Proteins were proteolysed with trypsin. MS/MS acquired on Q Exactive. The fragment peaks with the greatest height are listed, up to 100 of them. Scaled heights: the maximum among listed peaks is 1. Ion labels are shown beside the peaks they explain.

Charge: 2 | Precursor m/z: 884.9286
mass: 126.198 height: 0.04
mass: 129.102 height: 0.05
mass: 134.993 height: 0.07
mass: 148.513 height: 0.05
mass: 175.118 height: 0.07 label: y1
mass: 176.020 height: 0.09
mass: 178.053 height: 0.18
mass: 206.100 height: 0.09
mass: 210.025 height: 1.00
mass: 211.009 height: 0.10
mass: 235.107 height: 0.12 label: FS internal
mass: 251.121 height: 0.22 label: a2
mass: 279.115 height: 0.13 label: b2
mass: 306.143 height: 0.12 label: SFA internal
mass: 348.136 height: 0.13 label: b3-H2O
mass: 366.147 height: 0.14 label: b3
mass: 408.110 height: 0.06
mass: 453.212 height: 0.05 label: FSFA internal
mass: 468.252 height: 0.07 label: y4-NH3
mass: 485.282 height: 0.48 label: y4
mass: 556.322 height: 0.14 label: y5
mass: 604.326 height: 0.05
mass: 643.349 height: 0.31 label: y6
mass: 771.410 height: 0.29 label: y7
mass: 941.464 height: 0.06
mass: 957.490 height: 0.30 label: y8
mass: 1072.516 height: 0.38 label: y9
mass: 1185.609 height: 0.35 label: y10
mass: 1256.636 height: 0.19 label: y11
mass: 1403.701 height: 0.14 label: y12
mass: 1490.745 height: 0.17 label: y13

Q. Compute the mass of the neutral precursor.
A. Subtract 1.00728 from the m/z and multiply the result by 2: 1767.843 Da.

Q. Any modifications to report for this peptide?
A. No, none to report.

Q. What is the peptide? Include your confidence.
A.
1) MFSFALDWQSAPVNR (99%)

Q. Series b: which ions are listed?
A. b2 and b3.